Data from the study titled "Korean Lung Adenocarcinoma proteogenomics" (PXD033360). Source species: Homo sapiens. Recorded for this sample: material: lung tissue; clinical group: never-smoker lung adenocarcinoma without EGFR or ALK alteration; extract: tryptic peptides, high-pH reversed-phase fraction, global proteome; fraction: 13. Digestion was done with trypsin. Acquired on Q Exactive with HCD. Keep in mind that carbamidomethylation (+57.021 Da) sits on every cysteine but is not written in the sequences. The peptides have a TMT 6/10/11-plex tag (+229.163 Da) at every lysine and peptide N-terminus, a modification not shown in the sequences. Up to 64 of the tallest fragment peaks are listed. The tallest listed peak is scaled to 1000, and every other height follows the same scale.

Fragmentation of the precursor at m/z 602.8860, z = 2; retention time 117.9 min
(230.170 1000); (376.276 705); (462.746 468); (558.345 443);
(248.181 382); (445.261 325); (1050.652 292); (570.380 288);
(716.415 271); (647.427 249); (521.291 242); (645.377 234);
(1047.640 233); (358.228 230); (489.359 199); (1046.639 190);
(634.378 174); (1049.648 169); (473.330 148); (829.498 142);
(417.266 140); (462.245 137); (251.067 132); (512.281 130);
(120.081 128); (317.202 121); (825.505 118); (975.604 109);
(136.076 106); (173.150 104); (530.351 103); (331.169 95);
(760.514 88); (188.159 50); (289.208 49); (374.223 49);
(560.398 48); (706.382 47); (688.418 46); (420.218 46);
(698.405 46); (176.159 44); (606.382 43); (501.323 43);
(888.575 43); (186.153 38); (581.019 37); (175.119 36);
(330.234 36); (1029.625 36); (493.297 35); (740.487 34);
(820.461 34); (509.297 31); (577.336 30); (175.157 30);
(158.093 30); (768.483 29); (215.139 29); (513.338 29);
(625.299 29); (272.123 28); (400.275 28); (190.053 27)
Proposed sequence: SGAISAIK (confident)
Mass error: -1.5 ppm
Share of listed intensity explained: 48%
Backbone bonds with an ion: 7 of 7
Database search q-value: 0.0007
From protein: Negative elongation factor E (NELFE, P18615)
Neutral mass: 1203.757 Da
Order taken from the database: none
Assignments:
(230.170 1000) = whole tag; (376.276 705) = y1; (462.746 468) = ?; (558.345 443) = b4;
(248.181 382) = ?; (445.261 325) = b3; (1050.652 292) = ?; (570.380 288) = ?;
(716.415 271) = b6; (647.427 249) = y4; (521.291 242) = ?; (645.377 234) = b5;
(1047.640 233) = ?; (358.228 230) = ?; (489.359 199) = y2; (1046.639 190) = ?;
(634.378 174) = ?; (1049.648 169) = ?; (473.330 148) = ?; (829.498 142) = b7;
(417.266 140) = a3; (462.245 137) = ?; (251.067 132) = ?; (512.281 130) = ?;
(120.081 128) = ?; (317.202 121) = b1; (825.505 118) = ?; (975.604 109) = ?;
(136.076 106) = ?; (173.150 104) = ?; (530.351 103) = a4; (331.169 95) = ?;
(760.514 88) = y5; (188.159 50) = ?; (289.208 49) = a1; (374.223 49) = b2;
(560.398 48) = y3; (706.382 47) = ?; (688.418 46) = a6; (420.218 46) = ?;
(698.405 46) = b6-H2O; (176.159 44) = ?; (606.382 43) = ?; (501.323 43) = ?;
(888.575 43) = y7; (186.153 38) = ?; (581.019 37) = ?; (175.119 36) = ?;
(330.234 36) = ?; (1029.625 36) = ?; (493.297 35) = ?; (740.487 34) = ?;
(820.461 34) = ?; (509.297 31) = ?; (577.336 30) = ?; (175.157 30) = ?;
(158.093 30) = ?; (768.483 29) = ?; (215.139 29) = ?; (513.338 29) = ?;
(625.299 29) = ?; (272.123 28) = ?; (400.275 28) = ?; (190.053 27) = ?